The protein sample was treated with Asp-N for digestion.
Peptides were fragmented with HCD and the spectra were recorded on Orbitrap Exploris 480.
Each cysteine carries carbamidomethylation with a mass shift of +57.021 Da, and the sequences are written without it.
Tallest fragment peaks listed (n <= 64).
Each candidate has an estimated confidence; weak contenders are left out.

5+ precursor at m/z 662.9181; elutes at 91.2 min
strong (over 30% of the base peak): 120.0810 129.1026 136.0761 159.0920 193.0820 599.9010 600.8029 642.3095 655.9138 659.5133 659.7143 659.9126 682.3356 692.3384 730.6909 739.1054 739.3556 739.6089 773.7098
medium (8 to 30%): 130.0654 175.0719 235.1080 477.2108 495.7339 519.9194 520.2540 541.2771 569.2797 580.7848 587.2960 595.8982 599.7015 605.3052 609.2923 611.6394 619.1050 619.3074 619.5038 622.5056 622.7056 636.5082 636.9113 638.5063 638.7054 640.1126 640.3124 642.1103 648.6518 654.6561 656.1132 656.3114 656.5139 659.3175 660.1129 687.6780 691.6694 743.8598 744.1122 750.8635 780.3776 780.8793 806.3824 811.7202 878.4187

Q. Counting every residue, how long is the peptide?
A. 28 residues in total.

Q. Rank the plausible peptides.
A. DSN(+0.98)SRRATTPLYHGFKEVEENWSKHFSS, 85%

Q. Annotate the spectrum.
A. 120.0810 imm. F | 159.0920 imm. W | 659.7143 p-NH3^5 iso1 | 692.3384 y6 | 682.3356 b12++ | 659.9126 p-NH3^5 iso2 | 600.8029 b11++ | 659.5133 p-NH3^5 | 730.6909 b19+++ | 773.7098 b20+++ | 136.0761 imm. Y | 193.0820 y2 | 235.1080 int(FS) | 654.6561 b17+++ | 611.6394 b16+++ | 811.7202 b21+++ | 750.8635 b13++ | 477.2108 y4 | 622.7056 y26^5 iso1 | 687.6780 b18+++ | 660.1129 p-NH3^5 iso3 | 878.4187 y7 | 175.0719 a2 | 605.3052 y5 | 520.2540 b14+++ iso1 | 495.7339 b9++ | 587.2960 y5-H2O | 622.5056 y26^5 | 519.9194 b14+++ | 659.3175 p-H2O^5